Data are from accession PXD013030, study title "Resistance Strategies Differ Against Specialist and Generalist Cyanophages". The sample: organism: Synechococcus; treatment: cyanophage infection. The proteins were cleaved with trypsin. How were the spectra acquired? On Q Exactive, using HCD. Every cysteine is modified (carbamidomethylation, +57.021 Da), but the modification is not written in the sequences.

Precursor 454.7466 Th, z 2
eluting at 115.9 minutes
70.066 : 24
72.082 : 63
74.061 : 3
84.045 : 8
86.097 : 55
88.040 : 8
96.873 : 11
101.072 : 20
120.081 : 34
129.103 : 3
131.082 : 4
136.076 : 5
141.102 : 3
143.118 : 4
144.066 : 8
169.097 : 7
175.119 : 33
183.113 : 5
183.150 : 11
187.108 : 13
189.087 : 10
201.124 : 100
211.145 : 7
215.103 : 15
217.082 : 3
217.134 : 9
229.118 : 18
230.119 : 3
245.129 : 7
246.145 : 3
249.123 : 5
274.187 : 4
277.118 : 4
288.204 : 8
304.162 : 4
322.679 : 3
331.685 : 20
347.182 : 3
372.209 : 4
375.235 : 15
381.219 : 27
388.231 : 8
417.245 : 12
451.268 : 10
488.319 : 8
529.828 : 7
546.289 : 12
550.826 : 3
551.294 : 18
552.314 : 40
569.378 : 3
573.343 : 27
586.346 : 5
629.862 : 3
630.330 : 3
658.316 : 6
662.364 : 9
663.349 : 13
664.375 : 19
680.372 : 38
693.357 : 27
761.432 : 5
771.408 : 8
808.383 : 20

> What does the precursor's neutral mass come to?
907.479 Da, which is the difference m/z − 1.00728 multiplied by 2.

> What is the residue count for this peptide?
7 residues long.

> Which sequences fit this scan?
DLQTYIR
Match confidence: secure, 99%

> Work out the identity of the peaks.
y1 (175.119); y2 (288.204); y3 (451.268); y4 (552.314); y5 (680.372); b2 (229.118); y5-H2O (662.364); y5-NH3 (663.349); y5-H2O 2+ (331.685); y6-H2O 2+ (388.231); a1 (88.040); a2 (201.124); imm(T) (74.061); imm(Q-NH3) (84.045); imm(L/I) (86.097); imm(Q) (101.072); imm(Y) (136.076)
Likely also present: VDFELER, charge 2, m/z 454.23; its peaks: b2 (215.103); y2 (304.162); y3 (417.245); y4 (546.289); y5 (693.357); y6 (808.383)